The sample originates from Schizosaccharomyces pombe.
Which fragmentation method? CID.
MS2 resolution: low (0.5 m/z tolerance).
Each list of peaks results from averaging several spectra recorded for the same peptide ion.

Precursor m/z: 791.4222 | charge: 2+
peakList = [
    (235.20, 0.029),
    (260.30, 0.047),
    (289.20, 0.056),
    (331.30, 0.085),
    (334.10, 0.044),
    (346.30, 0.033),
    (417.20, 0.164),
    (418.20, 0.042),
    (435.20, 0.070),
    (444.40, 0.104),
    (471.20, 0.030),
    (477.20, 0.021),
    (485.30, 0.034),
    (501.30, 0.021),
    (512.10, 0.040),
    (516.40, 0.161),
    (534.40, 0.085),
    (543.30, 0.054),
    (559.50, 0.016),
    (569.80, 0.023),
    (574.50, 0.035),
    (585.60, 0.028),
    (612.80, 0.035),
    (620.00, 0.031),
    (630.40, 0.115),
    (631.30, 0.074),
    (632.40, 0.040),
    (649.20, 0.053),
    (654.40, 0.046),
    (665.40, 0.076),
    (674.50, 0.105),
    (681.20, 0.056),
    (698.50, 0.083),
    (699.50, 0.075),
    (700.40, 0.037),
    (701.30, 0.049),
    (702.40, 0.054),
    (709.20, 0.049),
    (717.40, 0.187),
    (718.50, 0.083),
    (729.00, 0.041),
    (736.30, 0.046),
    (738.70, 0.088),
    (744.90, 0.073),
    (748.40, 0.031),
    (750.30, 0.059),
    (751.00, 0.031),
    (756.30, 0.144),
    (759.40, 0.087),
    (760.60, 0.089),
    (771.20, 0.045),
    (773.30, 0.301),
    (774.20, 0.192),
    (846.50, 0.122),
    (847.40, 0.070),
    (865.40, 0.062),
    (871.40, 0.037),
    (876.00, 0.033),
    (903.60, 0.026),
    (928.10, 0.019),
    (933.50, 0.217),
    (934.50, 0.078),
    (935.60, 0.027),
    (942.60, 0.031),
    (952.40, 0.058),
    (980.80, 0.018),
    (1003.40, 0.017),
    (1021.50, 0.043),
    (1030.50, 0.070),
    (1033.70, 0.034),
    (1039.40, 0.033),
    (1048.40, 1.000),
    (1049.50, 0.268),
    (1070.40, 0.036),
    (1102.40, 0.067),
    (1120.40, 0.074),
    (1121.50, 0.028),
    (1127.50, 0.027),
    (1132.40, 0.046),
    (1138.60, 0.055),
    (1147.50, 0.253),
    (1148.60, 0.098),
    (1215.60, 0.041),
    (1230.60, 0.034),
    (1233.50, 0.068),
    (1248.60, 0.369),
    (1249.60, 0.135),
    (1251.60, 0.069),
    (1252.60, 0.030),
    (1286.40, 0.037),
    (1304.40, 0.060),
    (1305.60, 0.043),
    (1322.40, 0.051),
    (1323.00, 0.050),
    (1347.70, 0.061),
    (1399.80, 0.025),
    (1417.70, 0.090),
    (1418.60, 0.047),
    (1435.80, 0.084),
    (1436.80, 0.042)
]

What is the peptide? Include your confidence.
YAVTVDSESSVLALK
ID confidence: 0.99
Also possible: n/a

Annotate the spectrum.
m/z 260.30: y(2)
m/z 331.30: y(3)
m/z 444.40: y(4)
m/z 543.30: y(5)
m/z 630.40: y(6)
m/z 717.40: y(7)
m/z 846.50: y(8)
m/z 933.50: y(9)
m/z 1048.40: y(10)
m/z 1147.50: y(11)
m/z 1248.60: y(12)
m/z 1347.70: y(13)
m/z 674.50: y(13)++
m/z 235.20: b(2)
m/z 334.10: b(3)
m/z 435.20: b(4)
m/z 534.40: b(5)
m/z 649.20: b(6)
m/z 736.30: b(7)
m/z 865.40: b(8)
m/z 952.40: b(9)
m/z 1039.40: b(10)
m/z 1138.60: b(11)
m/z 1251.60: b(12)
m/z 1435.80: b(14)
m/z 1030.50: y(10)-H2O
m/z 1230.60: y(12)-H2O
m/z 417.20: b(4)-H2O
m/z 516.40: b(5)-H2O
m/z 1021.50: b(10)-H2O
m/z 1120.40: b(11)-H2O
m/z 1233.50: b(12)-H2O
m/z 1417.70: b(14)-H2O
m/z 418.20: b(4)-H2O isotope
m/z 718.50: y(7) isotope
m/z 1049.50: y(10) isotope
m/z 1121.50: b(11)-H2O isotope
m/z 1148.60: y(11) isotope
m/z 1249.60: y(12) isotope
m/z 1252.60: b(12) isotope
m/z 1418.60: b(14)-H2O isotope
m/z 1436.80: b(14) isotope

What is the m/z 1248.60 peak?
The annotation at m/z 1248.60 is y(12), which stands for the last 12 residues (TVDSESSVLALK), charge 1+.

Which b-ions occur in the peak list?
b2, b3, b4, b5, b6, b7, b8, b9, b10, b11, b12 and b14.

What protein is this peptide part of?
Deubiquitination-protection protein dph1 (dph1, Q10169), residues 16 to 30.